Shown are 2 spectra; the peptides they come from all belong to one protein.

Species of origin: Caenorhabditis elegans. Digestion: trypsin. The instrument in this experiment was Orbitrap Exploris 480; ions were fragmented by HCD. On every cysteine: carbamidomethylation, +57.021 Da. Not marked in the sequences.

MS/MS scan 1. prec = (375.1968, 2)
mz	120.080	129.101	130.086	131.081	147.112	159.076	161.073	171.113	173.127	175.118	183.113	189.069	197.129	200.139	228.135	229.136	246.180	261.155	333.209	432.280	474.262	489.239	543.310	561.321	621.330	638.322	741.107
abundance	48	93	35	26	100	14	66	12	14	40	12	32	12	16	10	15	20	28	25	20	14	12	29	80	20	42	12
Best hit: GMEVSVK 99%
Interpreted peaks:
129.10  y1-18
130.09  y1-17
147.11  y1
161.07  a2
189.07  b2
246.18  y2
333.21  y3
432.28  y4
543.31  y5-18
561.32  y5

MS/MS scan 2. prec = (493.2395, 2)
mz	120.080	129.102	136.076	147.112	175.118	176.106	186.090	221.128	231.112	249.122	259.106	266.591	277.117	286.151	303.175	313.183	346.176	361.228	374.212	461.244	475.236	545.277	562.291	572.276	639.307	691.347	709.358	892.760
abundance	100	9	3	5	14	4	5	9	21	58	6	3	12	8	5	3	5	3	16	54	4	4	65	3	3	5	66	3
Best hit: EFFTSAQR 99%
Interpreted peaks:
120.08  immonium F
175.12  y1
249.12  a2
259.11  b2-18
277.12  b2
286.15  y2-17
303.18  y2
346.18  y6-18^2+
374.21  y3
461.24  y4
562.29  y5
691.35  y6-18
709.36  y6

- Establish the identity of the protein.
  CRAL-TRIO domain-containing protein (unc-73, O61528).